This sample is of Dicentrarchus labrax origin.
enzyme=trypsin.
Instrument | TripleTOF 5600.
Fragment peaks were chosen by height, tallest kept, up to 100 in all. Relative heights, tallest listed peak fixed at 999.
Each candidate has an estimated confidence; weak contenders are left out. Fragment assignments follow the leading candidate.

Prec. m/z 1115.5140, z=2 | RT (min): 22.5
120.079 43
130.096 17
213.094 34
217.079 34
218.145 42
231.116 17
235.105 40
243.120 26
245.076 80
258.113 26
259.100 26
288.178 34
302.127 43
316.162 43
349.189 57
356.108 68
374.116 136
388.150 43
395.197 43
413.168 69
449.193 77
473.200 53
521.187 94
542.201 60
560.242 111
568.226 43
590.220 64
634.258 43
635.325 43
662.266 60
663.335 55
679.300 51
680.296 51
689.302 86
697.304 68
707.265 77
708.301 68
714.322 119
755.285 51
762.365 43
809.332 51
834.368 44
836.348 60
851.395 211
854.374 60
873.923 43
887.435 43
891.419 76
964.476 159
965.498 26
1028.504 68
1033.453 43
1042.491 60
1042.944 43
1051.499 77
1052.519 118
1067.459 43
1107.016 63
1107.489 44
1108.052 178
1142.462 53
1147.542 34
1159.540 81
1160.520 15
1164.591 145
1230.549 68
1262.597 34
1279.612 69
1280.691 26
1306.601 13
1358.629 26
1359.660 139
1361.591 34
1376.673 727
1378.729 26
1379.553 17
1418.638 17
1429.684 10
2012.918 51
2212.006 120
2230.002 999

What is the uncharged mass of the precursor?
Take the m/z, subtract 1.00728, multiply what remains by 2, and you get 2229.013 Da.

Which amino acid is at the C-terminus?
Lysine, i.e. K.

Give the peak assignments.
ion	m/z
y3 +MAK	349.189
y6 +NNH	714.322
y7 +H	851.395
y8 +L	964.476
y9 +S	1051.499
y10 +L	1164.591
y11 +D	1279.612
y12 +P	1376.673
y13^2+ +F	762.365
y15^2+ +EE	891.419
b2 +FS	235.105
b17	2012.918
y6-17	697.304
y7-17	834.368
y11-17	1262.597
y12-17	1359.660
b3-18	316.162
b5-18	560.242
b7-18	836.348
b18-18^2+	1033.453
prec-17^2+	1107.016
prec	2230.002
internal-DEE-18	356.108
internal-DEE	374.116
internal-DEEF	521.187
F immonium	120.079

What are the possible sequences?
FSVDEEFPDLSLHNNHMAK (confidence 0.99)

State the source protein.
creatine kinase (ckmb, A0A8C4FDU7), residues 18 to 36.

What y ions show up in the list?
y3, y6, y7, y8, y9, y10, y11, y12, y13 and y15.

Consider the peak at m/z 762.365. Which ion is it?
m/z 762.365 corresponds to y13^2+, i.e. the last 13 residues (FPDLSLHNNHMAK), charge 2+.

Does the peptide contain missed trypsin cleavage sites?
No site was missed.